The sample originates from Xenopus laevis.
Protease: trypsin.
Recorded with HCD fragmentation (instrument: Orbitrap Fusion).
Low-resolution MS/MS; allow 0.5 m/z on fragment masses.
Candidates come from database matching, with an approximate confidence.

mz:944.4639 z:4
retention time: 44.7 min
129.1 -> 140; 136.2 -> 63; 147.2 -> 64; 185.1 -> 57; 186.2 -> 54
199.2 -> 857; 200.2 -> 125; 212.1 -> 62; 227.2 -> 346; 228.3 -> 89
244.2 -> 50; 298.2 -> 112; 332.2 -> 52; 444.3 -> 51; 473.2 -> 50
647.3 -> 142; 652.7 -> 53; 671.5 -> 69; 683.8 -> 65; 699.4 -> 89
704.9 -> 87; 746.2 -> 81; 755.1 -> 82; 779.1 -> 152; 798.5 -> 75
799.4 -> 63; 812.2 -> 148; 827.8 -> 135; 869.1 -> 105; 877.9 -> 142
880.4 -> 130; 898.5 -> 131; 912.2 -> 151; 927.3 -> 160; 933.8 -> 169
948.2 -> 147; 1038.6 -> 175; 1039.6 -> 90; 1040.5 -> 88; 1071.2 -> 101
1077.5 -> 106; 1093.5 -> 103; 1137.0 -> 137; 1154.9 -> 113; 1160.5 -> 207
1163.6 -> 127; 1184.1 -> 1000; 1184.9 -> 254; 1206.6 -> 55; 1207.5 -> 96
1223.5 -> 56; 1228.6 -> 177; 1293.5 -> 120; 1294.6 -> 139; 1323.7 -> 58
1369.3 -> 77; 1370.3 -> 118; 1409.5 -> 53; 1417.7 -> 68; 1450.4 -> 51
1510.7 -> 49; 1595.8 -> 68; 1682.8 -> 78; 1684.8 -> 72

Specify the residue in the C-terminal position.
Lysine, K.

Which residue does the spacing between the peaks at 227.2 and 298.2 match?
The step is 71.0; alanine (A) has residue mass 71.0 and matches it.

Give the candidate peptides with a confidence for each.
LIAASSRPNQPNAEGQFVVLSSSQSEESDVGEEGKK
Confidence: 0.99

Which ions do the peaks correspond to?
* 129.1 = y1-H2O or y2-H2O²⁺
* 147.2 = y1
* 185.1 = b4²⁺
* 199.2 = a2
* 227.2 = b2
* 298.2 = b3
* 332.2 = y3
* 444.3 = y4-NH3
* 647.3 = y6
* 671.5 = a7
* 699.4 = b7
* 755.1 = y14²⁺
* 798.5 = y15²⁺
* 898.5 = y17²⁺
* 948.2 = y18²⁺
* 1038.6 = b10
* 1039.6 = b10 M+1
* 1071.2 = y20²⁺
* 1077.5 = y10
* 1163.6 = y22²⁺
* 1184.1 = y34³⁺
* 1206.6 = y11
* 1293.5 = y12
* 1369.3 = y26²⁺
* 1595.8 = y15
* 1682.8 = y16